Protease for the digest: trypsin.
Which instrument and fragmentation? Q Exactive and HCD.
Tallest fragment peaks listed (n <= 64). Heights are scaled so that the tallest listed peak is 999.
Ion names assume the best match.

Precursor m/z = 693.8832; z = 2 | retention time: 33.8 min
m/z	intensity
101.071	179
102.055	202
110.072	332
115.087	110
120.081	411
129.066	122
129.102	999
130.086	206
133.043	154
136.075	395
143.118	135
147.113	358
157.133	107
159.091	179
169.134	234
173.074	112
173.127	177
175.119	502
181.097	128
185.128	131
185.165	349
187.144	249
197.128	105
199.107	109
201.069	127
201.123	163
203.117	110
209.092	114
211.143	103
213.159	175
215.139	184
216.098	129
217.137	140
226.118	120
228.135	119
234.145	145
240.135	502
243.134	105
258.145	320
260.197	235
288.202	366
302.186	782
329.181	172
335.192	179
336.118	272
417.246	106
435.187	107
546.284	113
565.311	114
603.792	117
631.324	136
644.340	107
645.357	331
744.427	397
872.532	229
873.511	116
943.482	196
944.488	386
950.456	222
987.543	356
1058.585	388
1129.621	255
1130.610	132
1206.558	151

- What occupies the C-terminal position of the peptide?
  R, that is, arginine.

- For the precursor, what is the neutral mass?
  That works out to 1385.752 Da: (m/z − 1.00728) × 2.

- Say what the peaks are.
  175.119 y1 +R, 288.202 y2 +I, 417.246 y3 +E, 546.284 y4 +E, 645.357 y5 +V, 744.427 y6 +V, 872.532 y7 +K, 987.543 y8 +D, 1058.585 y9 +A, 1129.621 y10 +A, 565.311 y10^2, 258.145 b3 +GSL, 329.181 b4 +A, 240.135 b3-H2O, 102.055 imm E

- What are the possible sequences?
  #1 GSLAADKVVEEIR (99%)

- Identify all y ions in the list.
  y1, y2, y3, y4, y5, y6, y7, y8, y9 and y10.

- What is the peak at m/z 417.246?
  m/z 417.246 represents y3, namely the last 3 residues (EIR), charge 1+.

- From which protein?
  Peroxisomal multifunctional enzyme type 2 (HSD17B4, P51659), residues 51 to 63.

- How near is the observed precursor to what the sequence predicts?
  The error is +0.3 ppm, given a calculated m/z of 693.8830.